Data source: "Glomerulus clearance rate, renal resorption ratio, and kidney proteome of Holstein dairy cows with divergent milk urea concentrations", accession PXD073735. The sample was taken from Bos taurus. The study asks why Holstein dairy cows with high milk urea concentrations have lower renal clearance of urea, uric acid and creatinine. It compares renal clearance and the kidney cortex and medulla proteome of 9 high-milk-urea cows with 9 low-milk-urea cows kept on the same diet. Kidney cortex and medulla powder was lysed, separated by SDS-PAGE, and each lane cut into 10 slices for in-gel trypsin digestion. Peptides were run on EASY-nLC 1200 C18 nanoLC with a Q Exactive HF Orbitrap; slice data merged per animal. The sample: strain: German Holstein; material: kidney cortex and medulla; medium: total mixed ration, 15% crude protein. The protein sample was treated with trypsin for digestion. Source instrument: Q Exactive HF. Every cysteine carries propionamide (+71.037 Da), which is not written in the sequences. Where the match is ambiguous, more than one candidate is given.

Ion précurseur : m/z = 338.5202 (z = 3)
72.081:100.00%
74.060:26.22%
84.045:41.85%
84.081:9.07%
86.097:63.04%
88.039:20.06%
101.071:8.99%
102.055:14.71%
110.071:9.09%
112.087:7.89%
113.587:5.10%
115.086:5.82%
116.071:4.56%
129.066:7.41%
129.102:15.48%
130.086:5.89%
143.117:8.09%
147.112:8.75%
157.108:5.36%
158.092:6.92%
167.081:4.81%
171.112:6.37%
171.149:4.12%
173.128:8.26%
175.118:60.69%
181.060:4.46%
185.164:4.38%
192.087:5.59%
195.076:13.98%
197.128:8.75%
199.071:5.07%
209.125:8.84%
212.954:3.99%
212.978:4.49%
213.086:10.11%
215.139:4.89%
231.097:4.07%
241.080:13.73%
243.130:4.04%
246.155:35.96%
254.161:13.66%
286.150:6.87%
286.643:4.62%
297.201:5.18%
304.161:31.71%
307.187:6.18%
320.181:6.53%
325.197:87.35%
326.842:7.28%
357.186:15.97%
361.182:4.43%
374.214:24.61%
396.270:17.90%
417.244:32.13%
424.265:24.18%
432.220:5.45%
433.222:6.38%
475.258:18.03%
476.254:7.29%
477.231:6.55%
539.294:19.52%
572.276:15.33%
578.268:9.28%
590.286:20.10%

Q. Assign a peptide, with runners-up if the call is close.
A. RPAVDTQAR
Estimated confidence: very high, 99%

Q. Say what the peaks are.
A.
imm. V	72.081
imm. T	74.060
imm. Q-NH3	84.045
imm. D	88.039
imm. Q	101.071
imm. R-NH3	112.087
int(AV-CO)	143.117
y1-H2O	157.108
y1-NH3	158.092
int(AV)	171.112
y1	175.118
y2	246.155
b2	254.161
y5-H2O²⁺	286.643
a3	297.201
b3-H2O	307.187
b3	325.197
y3-NH3	357.186
y3	374.214
a4	396.270
b4	424.265
y4	475.258
b5	539.294
y5-H2O	572.276
y5	590.286